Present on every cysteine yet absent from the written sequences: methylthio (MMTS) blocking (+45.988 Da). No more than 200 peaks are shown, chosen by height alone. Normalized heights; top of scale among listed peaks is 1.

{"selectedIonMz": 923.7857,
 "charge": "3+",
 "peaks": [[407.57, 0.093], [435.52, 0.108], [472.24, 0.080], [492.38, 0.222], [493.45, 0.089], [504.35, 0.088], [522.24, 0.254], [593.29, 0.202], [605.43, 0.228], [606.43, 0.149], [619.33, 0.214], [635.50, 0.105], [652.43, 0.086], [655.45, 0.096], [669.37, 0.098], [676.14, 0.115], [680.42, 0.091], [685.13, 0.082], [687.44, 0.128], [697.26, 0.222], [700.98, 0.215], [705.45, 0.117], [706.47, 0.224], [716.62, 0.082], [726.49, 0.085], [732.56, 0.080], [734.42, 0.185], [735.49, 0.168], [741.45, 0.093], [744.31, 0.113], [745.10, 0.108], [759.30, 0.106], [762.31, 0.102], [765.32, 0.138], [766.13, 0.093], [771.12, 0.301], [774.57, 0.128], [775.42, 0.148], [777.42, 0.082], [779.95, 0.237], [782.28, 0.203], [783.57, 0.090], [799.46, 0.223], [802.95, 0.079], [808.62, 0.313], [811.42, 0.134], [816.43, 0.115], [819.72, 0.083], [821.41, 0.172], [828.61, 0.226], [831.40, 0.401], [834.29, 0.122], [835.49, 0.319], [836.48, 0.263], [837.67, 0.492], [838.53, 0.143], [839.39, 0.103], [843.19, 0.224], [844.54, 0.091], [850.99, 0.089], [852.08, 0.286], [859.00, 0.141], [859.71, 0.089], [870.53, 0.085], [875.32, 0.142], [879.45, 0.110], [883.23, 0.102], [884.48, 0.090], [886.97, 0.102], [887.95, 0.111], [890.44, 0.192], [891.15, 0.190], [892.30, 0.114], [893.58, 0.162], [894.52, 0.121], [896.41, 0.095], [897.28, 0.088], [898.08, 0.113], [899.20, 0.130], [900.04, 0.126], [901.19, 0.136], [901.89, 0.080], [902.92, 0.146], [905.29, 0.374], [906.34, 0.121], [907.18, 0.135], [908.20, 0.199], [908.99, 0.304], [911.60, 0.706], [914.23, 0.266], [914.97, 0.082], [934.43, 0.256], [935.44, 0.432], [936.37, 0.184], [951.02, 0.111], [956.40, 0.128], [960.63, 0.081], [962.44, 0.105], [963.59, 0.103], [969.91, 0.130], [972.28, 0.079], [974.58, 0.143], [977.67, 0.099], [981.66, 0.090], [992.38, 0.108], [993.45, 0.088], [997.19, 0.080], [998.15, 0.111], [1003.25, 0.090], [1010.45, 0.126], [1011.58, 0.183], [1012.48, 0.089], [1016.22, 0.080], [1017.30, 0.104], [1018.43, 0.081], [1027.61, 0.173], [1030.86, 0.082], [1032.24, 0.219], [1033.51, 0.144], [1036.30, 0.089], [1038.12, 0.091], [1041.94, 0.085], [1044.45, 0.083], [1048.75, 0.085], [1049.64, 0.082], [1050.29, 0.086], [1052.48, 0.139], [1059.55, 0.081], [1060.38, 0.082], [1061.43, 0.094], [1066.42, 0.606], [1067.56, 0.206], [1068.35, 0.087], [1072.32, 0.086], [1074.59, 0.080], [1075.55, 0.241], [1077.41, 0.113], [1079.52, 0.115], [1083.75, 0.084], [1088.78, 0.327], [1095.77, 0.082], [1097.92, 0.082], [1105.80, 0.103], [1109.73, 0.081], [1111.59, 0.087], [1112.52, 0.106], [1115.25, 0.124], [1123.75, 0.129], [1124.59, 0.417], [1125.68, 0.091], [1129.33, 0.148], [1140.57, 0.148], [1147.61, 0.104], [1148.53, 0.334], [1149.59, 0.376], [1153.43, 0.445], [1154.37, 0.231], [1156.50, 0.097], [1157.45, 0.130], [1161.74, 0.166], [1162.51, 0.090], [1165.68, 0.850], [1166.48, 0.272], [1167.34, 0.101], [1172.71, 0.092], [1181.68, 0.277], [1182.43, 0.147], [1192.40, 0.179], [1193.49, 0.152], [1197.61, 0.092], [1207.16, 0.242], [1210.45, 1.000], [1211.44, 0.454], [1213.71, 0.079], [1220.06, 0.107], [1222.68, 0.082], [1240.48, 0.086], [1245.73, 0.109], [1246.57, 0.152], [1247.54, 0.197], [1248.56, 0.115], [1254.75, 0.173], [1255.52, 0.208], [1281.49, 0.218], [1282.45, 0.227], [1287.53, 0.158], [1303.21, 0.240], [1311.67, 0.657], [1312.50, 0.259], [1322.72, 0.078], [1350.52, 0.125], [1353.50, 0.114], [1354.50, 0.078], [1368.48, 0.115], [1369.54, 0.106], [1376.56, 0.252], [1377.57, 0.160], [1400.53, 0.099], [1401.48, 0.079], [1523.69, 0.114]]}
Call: DKIDFPADNISALSAGSMNDLADFLK via the M+1 peak
Assignment confidence: 85%
Runners-up: another sequence or form (confidence 15%)
Modified residues: none; Formula: C121H190N30O42S; Theoretical neutral mass: 2767.3375 Da; From protein: Uncharacterized protein (BEMITA_LOCUS5824, A0A9P0A935); Species: Bemisia tabaci; Observed mass: 2768.335 Da (M+1 peak)
Matched peaks:
472.24 → b4
522.24 → y4
593.29 → y5
619.33 → b5
700.98 → b13++
706.47 → y6
741.45 → y14++
744.31 → b14++
779.95 → b15++
808.62 → b16++
821.41 → y7
935.44 → y8
936.37 → y8 M+1
974.58 → b19++
1066.42 → y9
1067.56 → y9 M+1
1075.55 → y21++
1088.78 → b21++
1153.43 → y10
1154.37 → y10 M+1
1181.68 → b23++
1210.45 → y11
1211.44 → y11 M+1
1281.49 → y12
1287.53 → b12
1311.67 → b25++
1368.48 → y13
1369.54 → y13 M+1
1400.53 → b13
1401.48 → b13 M+1

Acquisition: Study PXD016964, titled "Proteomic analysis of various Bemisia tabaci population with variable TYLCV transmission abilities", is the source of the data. The biological material was derived from Bemisia tabaci. The sample: material: whole adult insects; medium: cotton seedlings. The proteins underwent trypsin digestion. Acquisition instrument: LTQ Orbitrap Velos. Expect fragment mass errors of up to 0.5 m/z.